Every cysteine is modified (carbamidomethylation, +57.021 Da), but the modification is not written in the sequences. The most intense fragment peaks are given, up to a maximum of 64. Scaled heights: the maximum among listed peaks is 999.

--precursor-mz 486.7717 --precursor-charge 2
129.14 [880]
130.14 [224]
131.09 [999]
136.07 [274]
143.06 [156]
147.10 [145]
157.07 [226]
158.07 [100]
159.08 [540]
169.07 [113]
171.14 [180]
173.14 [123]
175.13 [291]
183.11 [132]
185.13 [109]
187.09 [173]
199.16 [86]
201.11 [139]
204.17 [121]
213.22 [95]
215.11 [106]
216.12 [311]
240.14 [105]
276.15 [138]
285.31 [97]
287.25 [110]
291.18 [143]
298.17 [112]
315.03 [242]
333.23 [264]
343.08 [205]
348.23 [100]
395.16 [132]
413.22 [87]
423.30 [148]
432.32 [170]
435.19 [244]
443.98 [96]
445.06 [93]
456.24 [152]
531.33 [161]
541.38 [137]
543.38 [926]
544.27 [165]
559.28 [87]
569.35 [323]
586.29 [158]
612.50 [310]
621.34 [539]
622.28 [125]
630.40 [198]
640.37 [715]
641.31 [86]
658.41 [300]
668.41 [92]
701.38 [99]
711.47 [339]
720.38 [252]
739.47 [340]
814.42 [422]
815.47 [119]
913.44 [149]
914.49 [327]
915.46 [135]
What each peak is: 147.10: y1 +K, 333.23: y3 +SV, 543.38: y5 +PL, 658.41: y6 +D, 814.42: y8 +GV, 159.08: b2 +SA, 216.12: b3 +G, 640.37: b7, 129.14: y1-H2O, 131.09: a2, 287.25: a4, 544.27: y5 isotope, 641.31: b7 isotope, 815.47: y8 isotope
Suggested sequence: SAGVDPLSVK, probability 99%
Calculated mass: 971.5288 Da
Precursor error: +0.1 ppm
Bond coverage: 6 of 9
Source protein: Regulatory protein, MarR (MSMEG_0538, A0QPW1)
Protein's organism: Mycolicibacterium smegmatis
Observed mass: 971.529 Da
Order taken from the database: S1-A2, P6-L7, S8-V9

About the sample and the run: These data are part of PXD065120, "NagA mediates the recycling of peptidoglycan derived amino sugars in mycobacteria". The sample derives from Mycolicibacterium smegmatis. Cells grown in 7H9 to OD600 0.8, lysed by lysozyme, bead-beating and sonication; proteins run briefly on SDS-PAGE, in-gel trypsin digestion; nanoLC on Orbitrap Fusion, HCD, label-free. Sample conditions: material: whole cells; medium: Middlebrook 7H9; time: mid-exponential phase (OD600 0.8); genotype: nagA deletion mutant. Proteolytic enzyme: trypsin. Measured on Orbitrap Fusion. Expect fragment mass errors of up to 0.5 m/z.